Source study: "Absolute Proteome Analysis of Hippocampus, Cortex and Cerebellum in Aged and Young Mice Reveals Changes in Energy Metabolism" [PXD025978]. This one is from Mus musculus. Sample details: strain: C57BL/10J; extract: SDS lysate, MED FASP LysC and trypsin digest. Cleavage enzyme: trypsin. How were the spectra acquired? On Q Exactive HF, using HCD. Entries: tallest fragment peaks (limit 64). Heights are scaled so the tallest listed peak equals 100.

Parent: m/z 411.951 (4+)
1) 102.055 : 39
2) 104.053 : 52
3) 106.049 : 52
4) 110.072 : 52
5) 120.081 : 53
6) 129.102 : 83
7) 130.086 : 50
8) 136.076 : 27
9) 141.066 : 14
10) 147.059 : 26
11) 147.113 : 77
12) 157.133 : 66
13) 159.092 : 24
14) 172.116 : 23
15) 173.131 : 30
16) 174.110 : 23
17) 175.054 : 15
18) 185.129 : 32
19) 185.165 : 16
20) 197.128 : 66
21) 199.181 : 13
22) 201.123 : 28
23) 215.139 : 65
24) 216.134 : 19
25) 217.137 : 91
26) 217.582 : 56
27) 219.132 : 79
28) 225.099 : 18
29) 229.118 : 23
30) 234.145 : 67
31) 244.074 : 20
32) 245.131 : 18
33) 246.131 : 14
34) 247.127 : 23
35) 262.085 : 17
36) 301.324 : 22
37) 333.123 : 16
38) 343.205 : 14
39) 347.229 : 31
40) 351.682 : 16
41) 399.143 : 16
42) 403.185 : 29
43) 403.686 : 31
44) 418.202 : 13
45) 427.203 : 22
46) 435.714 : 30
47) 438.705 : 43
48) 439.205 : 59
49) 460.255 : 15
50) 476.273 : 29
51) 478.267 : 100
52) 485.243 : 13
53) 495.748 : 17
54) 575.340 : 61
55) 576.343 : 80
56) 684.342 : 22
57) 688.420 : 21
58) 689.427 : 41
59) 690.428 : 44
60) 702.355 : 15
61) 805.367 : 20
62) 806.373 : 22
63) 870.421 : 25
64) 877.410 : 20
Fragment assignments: {"147.11": "y1 +K", "684.34": "y5", "870.42": "y6 +W", "435.71": "y6 2+", "262.09": "b3 +ASC", "333.12": "b4 +A", "129.10": "y1-H2O", "130.09": "y1-NH3", "427.20": "y6-NH3 2+", "141.07": "b2-H2O", "244.07": "b3-H2O", "102.06": "E immonium", "110.07": "H immonium", "159.09": "W immonium"}
First choice: ASCALETVWEDRHK
Confidence in the match: strong
Next best: none found
Chemical formula: C70H109N21O23S
Share of listed intensity explained: 22%
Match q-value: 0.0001
Order not shown by the fragments: A1-C3, L5-V8, E10-H13